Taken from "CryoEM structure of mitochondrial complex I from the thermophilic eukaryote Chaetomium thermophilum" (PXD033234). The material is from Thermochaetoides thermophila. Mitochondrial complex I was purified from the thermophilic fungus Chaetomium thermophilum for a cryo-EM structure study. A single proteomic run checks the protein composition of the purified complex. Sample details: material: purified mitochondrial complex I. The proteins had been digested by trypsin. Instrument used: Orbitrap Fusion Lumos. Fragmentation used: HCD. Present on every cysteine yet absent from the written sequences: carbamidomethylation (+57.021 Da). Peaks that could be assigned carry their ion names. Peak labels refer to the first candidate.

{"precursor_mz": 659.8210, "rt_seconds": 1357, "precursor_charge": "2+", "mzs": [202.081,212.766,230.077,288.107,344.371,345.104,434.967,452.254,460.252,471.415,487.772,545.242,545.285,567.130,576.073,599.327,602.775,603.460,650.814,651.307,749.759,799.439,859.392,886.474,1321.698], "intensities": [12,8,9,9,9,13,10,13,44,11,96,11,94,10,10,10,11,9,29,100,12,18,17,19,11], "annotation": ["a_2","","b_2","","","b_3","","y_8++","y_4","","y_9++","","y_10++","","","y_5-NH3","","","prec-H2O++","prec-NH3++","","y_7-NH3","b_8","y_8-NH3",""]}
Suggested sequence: NDDASSLRPSTR - 90%
Mods: none
Bond coverage: 4 of 11
Protein: Putative exocyst complex component sec3 protein (CTHT_0043330, G0S8T7)
Position in protein: 307-318
Species: Chaetomium thermophilum
Order taken from the database: N1-D2, S5-R8, P9-R12